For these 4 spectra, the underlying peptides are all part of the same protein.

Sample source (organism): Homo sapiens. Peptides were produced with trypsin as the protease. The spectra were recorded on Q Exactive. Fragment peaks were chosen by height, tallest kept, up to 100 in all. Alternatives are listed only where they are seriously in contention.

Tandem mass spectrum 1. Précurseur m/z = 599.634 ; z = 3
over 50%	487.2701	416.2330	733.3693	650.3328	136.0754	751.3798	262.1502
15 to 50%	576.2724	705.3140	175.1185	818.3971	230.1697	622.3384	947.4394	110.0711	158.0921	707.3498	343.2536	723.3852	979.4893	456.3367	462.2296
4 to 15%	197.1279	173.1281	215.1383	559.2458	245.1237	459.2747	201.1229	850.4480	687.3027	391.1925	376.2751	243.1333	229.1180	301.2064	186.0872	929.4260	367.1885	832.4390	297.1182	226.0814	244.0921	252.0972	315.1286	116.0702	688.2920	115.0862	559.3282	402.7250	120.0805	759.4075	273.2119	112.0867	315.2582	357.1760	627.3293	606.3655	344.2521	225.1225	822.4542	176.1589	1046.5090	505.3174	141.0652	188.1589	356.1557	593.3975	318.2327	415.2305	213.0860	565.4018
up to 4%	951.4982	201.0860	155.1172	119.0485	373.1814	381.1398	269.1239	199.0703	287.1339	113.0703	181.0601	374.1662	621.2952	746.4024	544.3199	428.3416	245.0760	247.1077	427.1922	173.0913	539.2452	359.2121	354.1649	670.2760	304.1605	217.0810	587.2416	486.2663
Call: (tmt)-ADAYTVELENAESR
How sure: 0.99
Close rivals: none close
Peak labels:
112.0867 → immonium R-NH3
136.0754 → immonium Y
158.0921 → y1-NH3
173.0913 → int. AE-CO
173.1281 → int. TV-CO
175.1185 → y1
186.0872 → int. NA
199.0703 → int. ES-H2O
201.0860 → int. AE
201.1229 → int. TV
215.1383 → int. EL-CO
217.0810 → int. ES
225.1225 → int. EL-H2O
226.0814 → int. EN-H2O
229.1180 → int. VE
230.1697 → whole tag
243.1333 → int. EL
244.0921 → int. EN
245.1237 → y2-NH3
262.1502 → y2
273.2119 → a1
297.1182 → int. ENA-H2O
301.2064 → b1
315.1286 → int. ENA
357.1760 → int. LEN
373.1814 → y3-H2O
374.1662 → y3-NH3
391.1925 → y3
416.2330 → b2
459.2747 → a3
462.2296 → y4
487.2701 → b3
559.2458 → y5-NH3
576.2724 → y5
622.3384 → a4
650.3328 → b4
687.3027 → y6-H2O
688.2920 → y6-NH3
705.3140 → y6
723.3852 → a5
733.3693 → b5-H2O
751.3798 → b5
818.3971 → y7
822.4542 → a6
832.4390 → b6-H2O
850.4480 → b6
929.4260 → y8-H2O
947.4394 → y8
951.4982 → a7
979.4893 → b7
1046.5090 → y9

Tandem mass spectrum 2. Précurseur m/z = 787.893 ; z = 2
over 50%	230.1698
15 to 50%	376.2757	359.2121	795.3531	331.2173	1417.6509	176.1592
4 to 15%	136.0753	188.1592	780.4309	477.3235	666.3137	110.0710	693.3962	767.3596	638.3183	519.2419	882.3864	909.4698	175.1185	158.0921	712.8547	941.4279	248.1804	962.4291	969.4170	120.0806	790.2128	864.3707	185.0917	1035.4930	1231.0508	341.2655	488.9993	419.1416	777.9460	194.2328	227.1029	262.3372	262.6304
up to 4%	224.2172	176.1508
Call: (tmt)-EC(cam)FESSETK(tmt)
How sure: 0.99
Close rivals: none close
Peak labels:
120.0806 → immonium F
230.1698 → whole tag
331.2173 → a1
359.2121 → b1
376.2757 → y1
477.3235 → y2
519.2419 → b2
638.3183 → a3
666.3137 → b3
693.3962 → y4
767.3596 → a4
780.4309 → y5
795.3531 → b4
864.3707 → b5-H2O
882.3864 → b5
909.4698 → y6
941.4279 → a6
969.4170 → b6

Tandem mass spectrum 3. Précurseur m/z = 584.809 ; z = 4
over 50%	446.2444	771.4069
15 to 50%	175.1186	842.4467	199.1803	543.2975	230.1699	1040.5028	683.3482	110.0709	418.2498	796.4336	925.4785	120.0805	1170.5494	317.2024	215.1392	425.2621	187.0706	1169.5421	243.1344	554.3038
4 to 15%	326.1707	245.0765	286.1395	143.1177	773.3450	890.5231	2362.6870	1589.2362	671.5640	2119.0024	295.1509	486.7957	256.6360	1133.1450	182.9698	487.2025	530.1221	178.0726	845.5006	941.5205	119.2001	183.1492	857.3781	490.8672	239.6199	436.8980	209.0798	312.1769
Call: (tmt)-SEPLDAVLIEDELEELHR
How sure: 0.99
Close rivals: none close
Peak labels:
110.0709 → immonium H
175.1186 → y1
187.0706 → int. DA
215.1392 → int. IE-CO
230.1699 → whole tag
243.1344 → int. IE
245.0765 → int. ED
286.1395 → int. DAV
295.1509 → y2-NH3
312.1769 → y2
317.2024 → b1
326.1707 → int. PLD
418.2498 → a2
425.2621 → y3
446.2444 → b2
487.2025 → int. IEDE
543.2975 → b3
554.3038 → y4
683.3482 → y5
771.4069 → b5
796.4336 → y6
842.4467 → b6
925.4785 → y7
941.5205 → b7
1040.5028 → y8
1169.5421 → y9
1170.5494 → y9 M+1

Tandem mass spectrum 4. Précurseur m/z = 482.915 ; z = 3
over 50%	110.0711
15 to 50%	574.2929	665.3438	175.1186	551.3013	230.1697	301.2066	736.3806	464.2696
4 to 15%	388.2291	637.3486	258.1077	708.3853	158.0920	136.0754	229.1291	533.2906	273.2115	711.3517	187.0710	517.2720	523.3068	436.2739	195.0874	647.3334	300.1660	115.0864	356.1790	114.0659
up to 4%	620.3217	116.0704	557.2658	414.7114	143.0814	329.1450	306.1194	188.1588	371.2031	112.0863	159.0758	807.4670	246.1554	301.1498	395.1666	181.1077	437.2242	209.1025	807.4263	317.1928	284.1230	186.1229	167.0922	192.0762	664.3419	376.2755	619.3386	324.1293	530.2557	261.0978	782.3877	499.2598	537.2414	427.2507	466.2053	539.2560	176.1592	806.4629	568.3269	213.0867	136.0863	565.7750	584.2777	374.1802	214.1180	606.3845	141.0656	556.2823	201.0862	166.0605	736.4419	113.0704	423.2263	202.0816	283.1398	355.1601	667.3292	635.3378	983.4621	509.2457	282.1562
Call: (tmt)-AYSNAHGEAAAR
How sure: 0.99
Close rivals: none close
Peak labels:
110.0711 → immonium H
112.0863 → immonium R-NH3
115.0864 → int. AA-CO
136.0754 → immonium Y
143.0814 → int. AA
158.0920 → y1-NH3
159.0758 → int. GE-CO
167.0922 → int. HG-CO
175.1186 → y1
181.1077 → int. AH-CO
187.0710 → int. GE
195.0874 → int. HG
201.0862 → int. EA
202.0816 → int. SN
209.1025 → int. AH
214.1180 → int. AAA
229.1291 → y2-NH3
230.1697 → whole tag
246.1554 → y2
258.1077 → int. GEA
273.2115 → a1
300.1660 → y3-NH3
301.2066 → b1
306.1194 → int. HGE-H2O
317.1928 → y3
324.1293 → int. HGE
329.1450 → int. GEAA
356.1790 → y7^2+
371.2031 → y4-NH3
388.2291 → y4
395.1666 → int. AHGE
436.2739 → a2
437.2242 → b6^2+
464.2696 → b2
499.2598 → y5-H2O
517.2720 → y5
523.3068 → a3
530.2557 → b8^2+
533.2906 → b3-H2O
551.3013 → b3
556.2823 → y6-H2O
557.2658 → y6-NH3
565.7750 → b9^2+
574.2929 → y6
637.3486 → a4
647.3334 → b4-H2O
665.3438 → b4
708.3853 → a5
711.3517 → y7
736.3806 → b5
782.3877 → y8
983.4621 → y10

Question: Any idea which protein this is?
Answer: Nesprin-2 (SYNE2, Q8WXH0).